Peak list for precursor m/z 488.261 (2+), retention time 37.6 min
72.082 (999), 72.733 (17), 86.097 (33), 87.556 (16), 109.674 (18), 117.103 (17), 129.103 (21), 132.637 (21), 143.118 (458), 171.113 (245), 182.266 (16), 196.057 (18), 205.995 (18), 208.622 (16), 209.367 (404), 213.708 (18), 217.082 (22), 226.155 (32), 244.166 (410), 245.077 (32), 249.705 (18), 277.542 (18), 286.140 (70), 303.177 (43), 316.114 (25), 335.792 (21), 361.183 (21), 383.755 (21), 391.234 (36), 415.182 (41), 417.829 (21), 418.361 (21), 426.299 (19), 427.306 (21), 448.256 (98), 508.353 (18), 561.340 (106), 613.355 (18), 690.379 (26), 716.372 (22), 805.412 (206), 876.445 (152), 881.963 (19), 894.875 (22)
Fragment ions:
244.166	y2+
391.234	y3+
448.256	y4+
561.340	y5+
690.379	y6+
805.412	y7+
876.445	y8+
171.113	b2+
286.140	b3+
415.182	b4+
129.103	y1-H2O+
226.155	y2-H2O+
143.118	a2+
217.082	int. DE-CO
245.077	int. DE
316.114	int. ADE
72.082	imm V
86.097	imm L/I
Sequence: VADELGFPK
How sure: 0.99
Alternative assignments: none close
Modifications: none; Elemental formula: C45H70N10O14; Matched intensity: 77%; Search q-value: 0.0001; Protein match: Light-dependent protochlorophyllide reductase (por, Q59987); Precursor neutral mass: 974.507 Da; Residues whose order the peaks leave open: P8-K9

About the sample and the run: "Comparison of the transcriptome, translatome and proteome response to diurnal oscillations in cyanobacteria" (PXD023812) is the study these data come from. The analysed material came from Synechocystis sp. PCC 6803 substr. GT-I. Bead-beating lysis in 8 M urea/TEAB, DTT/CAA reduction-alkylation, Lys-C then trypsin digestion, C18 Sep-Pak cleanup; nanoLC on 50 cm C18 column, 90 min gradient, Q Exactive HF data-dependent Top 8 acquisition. The sample: strain: PCC 6803 substrain GT-I; material: cells; medium: BG-11; setting: turbidostat photobioreactor, artificial day-night light regime, 7% CO2. Protein cleavage by trypsin. MS2 spectra: HCD, acquired on Q Exactive HF.